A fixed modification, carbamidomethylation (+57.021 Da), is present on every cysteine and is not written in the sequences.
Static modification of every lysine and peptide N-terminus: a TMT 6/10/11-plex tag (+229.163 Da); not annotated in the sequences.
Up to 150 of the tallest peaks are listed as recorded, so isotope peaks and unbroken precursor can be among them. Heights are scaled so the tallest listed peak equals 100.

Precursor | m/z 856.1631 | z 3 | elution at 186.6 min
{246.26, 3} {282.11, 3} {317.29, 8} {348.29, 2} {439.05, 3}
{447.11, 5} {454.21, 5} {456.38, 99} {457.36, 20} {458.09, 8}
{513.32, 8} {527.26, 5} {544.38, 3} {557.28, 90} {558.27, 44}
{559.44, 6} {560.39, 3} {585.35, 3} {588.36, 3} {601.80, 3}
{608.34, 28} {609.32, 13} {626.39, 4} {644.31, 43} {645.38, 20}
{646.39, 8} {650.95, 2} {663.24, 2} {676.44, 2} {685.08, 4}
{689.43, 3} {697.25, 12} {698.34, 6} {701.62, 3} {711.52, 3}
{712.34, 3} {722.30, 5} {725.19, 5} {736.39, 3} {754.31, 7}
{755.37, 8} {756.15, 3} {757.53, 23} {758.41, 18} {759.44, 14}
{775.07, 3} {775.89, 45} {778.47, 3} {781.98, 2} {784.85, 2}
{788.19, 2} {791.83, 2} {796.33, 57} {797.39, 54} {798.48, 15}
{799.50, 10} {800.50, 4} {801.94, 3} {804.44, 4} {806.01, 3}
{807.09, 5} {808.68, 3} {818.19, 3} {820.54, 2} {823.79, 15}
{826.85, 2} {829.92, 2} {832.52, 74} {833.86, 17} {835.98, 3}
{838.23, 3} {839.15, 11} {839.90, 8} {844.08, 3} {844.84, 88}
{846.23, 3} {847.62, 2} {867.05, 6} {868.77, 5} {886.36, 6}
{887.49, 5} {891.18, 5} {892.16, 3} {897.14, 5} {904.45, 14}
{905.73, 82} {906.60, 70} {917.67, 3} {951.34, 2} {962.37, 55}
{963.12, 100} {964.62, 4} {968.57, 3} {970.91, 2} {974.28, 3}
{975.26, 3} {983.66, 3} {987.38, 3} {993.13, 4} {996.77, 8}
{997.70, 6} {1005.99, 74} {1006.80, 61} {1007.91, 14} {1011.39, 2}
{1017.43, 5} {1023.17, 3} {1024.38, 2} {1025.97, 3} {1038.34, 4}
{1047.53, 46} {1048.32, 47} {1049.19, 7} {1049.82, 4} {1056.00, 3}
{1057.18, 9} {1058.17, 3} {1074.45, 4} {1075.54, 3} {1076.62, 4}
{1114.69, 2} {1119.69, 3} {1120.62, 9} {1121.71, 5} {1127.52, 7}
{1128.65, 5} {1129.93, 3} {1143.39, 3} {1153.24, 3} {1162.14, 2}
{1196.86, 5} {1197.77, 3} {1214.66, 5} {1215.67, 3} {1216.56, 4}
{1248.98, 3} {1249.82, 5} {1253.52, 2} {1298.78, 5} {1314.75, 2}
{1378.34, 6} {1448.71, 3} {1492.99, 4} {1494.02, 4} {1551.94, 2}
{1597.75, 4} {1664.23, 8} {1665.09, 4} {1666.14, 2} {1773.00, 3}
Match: SPLGLVPLLEEDGLFLSTPIAR
Confidence: 99%
Modifications: only the fixed ones
Cleavages seen: 13 of 21
Source protein: methionine--tRNA ligase (PAPYR_783, A0ABQ8UUG6)
Protein positions: 833-854
Termini: one end was not made by the enzyme
Order not fixed by the main ion series: P2-L3, G4-L5, P7-L9, E10-D12, P19-I20, A21-R22
Peak annotations:
  246.26 y2
  456.38 y4
  557.28 y5
  644.31 y6
  757.53 y7
  904.45 y8
  317.29 b1
  527.26 b3
  697.25 b5
  796.33 b6
  1119.69 b9
  1492.99 b12
  775.89 b13++
  905.73 b15++
  962.37 b16++
  1005.99 b17++
  626.39 y6-H2O
  457.36 y4 M+1
  558.27 y5 M+1
  645.38 y6 M+1
  698.34 b5 M+1
  1494.02 b12 M+1

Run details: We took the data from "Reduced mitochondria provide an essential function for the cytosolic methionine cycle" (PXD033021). The sample was prepared from Paratrimastix pyriformis. Sample details: material: cells; tmt channels: differential centrifugation subcellular fractions (LOPIT). enzyme=trypsin. Mass spectrometer: Orbitrap Fusion. Fragmentation method: CID. Fragment tolerance: 0.5 m/z.